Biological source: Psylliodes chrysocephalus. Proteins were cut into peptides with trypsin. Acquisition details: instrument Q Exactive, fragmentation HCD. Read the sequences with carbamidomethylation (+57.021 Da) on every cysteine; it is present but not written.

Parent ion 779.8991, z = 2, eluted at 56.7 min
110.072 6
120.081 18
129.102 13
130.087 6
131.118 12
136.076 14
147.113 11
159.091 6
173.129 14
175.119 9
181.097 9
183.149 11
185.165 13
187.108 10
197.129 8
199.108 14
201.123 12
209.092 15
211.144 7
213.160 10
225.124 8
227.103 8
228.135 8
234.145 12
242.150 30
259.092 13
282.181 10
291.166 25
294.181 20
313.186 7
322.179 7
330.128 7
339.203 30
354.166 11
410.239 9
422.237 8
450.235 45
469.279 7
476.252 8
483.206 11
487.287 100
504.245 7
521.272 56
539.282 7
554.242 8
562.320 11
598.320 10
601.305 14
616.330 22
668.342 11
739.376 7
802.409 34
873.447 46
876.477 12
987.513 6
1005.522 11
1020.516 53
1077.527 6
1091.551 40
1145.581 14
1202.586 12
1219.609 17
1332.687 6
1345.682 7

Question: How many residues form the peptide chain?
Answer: 14 amino acid residues.

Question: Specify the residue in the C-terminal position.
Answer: Lysine, K.

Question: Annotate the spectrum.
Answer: 147.11 = y1 +K; 234.15 = y2 +S; 291.17 = y3 +G; 487.29 = y5 +PV; 616.33 = y6 +E; 802.41 = y7 +W; 873.45 = y8 +A; 1020.52 = y9 +F; 1091.55 = y10 +A; 1219.61 = y11 +Q; 1332.69 = y12 +I; 227.10 = b2 +EP; 539.28 = b5 +IQA; 129.10 = y1-18; 130.09 = y1-17; 469.28 = y5-18; 598.32 = y6-18; 1202.59 = y11-17; 601.31 = y11-18^2; 209.09 = b2-18; 322.18 = b3-18; 450.24 = b4-18; 521.27 = b5-18; 668.34 = b6-18; 739.38 = b7-18; 199.11 = a2; 183.15 = internal-PI-28; 197.13 = internal-PV; 211.14 = internal-PI; 242.15 = internal-IQ; 313.19 = internal-IQA; 339.20 = internal-PIQ; 410.24 = internal-PIQA; 120.08 = immonium F; 159.09 = immonium W

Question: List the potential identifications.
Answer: EPIQAFAWEPVGSK
Posterior probability: 0.99
Runners-up: none

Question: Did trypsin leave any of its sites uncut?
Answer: There are none.

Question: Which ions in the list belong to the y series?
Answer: y1, y2, y3, y5, y6, y7, y8, y9, y10, y11 and y12.

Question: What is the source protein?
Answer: Eukaryotic translation initiation factor 3 subunit B (PSYICH_LOCUS8785, A0A9P0CS34), residues 454 to 467.